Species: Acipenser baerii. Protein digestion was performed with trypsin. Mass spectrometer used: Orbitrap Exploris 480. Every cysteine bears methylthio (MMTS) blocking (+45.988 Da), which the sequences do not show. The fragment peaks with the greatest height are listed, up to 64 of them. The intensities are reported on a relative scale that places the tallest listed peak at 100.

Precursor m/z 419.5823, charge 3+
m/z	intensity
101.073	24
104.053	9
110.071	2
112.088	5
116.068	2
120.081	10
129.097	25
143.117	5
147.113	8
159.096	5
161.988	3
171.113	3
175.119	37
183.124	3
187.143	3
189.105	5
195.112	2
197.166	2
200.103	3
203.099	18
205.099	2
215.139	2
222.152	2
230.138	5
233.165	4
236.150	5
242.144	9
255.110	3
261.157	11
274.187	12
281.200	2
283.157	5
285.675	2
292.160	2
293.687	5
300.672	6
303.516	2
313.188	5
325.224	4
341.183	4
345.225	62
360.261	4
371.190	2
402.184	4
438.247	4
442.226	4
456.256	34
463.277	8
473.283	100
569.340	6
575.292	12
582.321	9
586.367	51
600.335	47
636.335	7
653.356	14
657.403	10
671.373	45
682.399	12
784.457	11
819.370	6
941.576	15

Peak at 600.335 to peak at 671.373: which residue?
The difference is 71.038, which corresponds to alanine (A), residue mass 71.037.

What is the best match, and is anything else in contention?
KTIQEALQAVR
Certainty: 99%

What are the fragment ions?
175.12	y1
274.19	y2
345.23	y3
473.28	y4
586.37	y5
293.69	y5 2+
657.40	y6
236.15	b4 2+
600.34	b5
300.67	b5 2+
671.37	b6
784.46	b7
456.26	y4-NH3
569.34	y5-NH3
325.22	b3-H2O
582.32	b5-H2O
292.16	b5-NH3 2+
653.36	b6-H2O
143.12	internal-AV-CO
171.11	internal-AV
187.14	internal-TI-CO
200.10	internal-QA
215.14	internal-TI
313.19	internal-ALQ
371.19	internal-IQE
112.09	immonium R-NH3

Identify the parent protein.
Vitellogenin (E1AW13), residues 731 to 741; number of other genes with the same peptide: 1.

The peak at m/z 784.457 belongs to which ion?
m/z 784.457 corresponds to b7, i.e. the first 7 residues (KTIQEAL), charge 1+.